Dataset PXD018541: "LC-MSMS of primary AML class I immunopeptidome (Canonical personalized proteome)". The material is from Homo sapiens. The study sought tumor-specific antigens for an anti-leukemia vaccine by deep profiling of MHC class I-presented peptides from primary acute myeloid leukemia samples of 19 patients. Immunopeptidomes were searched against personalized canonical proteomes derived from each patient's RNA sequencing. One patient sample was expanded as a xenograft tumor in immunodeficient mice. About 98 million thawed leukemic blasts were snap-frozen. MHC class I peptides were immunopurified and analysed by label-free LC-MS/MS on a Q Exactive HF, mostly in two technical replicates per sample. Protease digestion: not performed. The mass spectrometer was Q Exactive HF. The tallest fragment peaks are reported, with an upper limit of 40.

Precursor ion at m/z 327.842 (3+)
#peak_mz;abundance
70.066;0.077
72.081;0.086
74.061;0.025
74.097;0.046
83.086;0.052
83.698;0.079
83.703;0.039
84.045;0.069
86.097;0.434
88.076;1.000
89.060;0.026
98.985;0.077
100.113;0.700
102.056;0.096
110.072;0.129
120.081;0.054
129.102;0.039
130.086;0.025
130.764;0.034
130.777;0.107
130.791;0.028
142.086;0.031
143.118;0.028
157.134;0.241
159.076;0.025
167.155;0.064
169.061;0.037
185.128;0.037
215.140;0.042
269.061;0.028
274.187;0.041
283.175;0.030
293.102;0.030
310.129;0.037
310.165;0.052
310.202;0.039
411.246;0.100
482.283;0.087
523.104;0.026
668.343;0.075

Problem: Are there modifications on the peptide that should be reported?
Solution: No.

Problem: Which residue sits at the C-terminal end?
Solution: Valine, written V.

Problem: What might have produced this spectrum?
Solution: ALEGEAHRV (confident)

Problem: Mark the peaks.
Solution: immonium V 72.081 | immonium E-H2O 84.045 | immonium L/I 86.097 | immonium E 102.056 | immonium H 110.072 | a(2) 157.134 | b(2) 185.128 | y(2) 274.187 | y(3) 411.246 | y(4) 482.283 | y(6) 668.343

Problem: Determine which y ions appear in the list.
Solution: y2, y3, y4 and y6.